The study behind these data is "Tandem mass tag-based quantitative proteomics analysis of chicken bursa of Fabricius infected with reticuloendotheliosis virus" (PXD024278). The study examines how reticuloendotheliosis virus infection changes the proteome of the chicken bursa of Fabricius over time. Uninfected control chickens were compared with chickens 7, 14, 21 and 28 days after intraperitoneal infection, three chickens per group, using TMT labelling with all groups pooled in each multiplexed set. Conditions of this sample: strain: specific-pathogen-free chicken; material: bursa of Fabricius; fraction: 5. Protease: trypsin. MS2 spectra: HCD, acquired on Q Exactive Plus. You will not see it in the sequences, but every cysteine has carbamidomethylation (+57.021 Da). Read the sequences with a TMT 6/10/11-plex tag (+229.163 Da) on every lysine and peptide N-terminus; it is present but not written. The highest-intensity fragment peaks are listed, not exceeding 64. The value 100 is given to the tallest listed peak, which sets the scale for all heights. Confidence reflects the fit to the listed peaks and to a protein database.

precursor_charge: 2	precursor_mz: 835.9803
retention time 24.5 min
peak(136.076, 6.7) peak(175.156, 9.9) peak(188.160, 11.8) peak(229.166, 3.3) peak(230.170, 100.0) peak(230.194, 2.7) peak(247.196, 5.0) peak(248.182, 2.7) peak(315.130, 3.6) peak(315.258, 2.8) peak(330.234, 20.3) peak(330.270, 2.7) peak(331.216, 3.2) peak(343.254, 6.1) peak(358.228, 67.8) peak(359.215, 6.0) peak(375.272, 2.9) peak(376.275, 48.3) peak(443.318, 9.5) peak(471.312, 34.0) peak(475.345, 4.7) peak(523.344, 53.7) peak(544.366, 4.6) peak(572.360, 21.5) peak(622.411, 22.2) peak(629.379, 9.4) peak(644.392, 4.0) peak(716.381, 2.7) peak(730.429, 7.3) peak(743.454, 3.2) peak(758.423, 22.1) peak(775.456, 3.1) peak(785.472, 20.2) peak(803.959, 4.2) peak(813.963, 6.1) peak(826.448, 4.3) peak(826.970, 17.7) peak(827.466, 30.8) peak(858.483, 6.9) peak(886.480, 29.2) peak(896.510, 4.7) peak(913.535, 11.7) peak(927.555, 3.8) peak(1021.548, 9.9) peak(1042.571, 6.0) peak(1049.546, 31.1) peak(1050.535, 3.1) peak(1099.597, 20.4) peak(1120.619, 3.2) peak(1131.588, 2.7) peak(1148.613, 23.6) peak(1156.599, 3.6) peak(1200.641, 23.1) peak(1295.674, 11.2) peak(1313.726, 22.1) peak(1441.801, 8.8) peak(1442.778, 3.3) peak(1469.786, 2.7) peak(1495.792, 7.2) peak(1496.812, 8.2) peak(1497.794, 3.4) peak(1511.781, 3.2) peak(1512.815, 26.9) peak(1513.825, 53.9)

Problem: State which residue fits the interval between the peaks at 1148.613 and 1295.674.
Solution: A difference of 147.061 is observed; it matches phenylalanine (F), residue mass 147.068.

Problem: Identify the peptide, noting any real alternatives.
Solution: QLTGEQYVFK (confidence 0.99)

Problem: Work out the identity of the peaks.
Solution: Y immonium = 136.08; cleaved tag = 230.17; int. GEQ = 315.13; a1+ = 330.23; b1+ = 358.23; y1+ = 376.28; a2+ = 443.32; b2+ = 471.31; y2+ = 523.34; a3+ = 544.37; b3+ = 572.36; y3+ = 622.41; b4+ = 629.38; a5+ = 730.43; b5+ = 758.42; y4+ = 785.47; prec-H2O++ = 826.97; prec-NH3++ = 827.47; a6+ = 858.48; b6+ = 886.48; y5-NH3+ = 896.51; y5+ = 913.54; a7+ = 1021.55; y6+ = 1042.57; b7+ = 1049.55; y7+ = 1099.60; a8+ = 1120.62; b8-NH3+ = 1131.59; b8+ = 1148.61; y8+ = 1200.64; b9+ = 1295.67; y9+ = 1313.73

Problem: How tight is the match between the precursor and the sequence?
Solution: The mass error is +0.9 ppm, as the calculated m/z is 835.9795.

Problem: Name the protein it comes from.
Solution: Cathepsin D (CTSD, Q05744), residues 336 to 345.